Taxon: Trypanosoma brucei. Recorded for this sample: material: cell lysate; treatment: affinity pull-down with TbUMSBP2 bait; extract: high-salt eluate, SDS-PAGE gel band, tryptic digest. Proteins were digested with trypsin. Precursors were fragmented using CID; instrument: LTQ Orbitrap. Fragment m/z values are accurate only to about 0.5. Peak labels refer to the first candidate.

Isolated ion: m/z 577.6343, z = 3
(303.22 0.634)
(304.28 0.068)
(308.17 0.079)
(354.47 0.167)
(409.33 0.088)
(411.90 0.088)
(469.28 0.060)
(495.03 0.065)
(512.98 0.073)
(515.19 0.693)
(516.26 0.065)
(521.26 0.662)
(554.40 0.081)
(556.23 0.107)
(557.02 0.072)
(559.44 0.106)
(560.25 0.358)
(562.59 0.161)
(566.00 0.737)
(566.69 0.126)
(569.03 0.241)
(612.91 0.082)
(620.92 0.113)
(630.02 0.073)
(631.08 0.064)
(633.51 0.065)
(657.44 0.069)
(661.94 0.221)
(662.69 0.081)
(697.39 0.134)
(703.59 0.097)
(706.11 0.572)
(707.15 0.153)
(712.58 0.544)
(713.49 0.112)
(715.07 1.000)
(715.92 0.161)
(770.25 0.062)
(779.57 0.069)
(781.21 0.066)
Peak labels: y2 (303.22), y5 (560.25), y6++ (354.47), y7++ (411.90), y11++ (633.51), y12++ (661.94), y13++ (712.58), y14++ (781.21), y14+++ (521.26), b3 (308.17), b4 (409.33), b10++ (512.98), b13++ (657.44), b14++ (715.07), b12-H2O++ (612.91)
Best match: GLHTGSLKDDFAADKR
Confidence in the match: 99%
Runners-up: n/a
Modified residues: none
Formula: C74H119N23O25
Protein: Hydroxymethylglutaryl-CoA synthase (Tb08.11J15.640, Q57YL2)
Protein positions: 455-470
Protein's organism: Trypanosoma brucei
Measured neutral mass: 1729.881 Da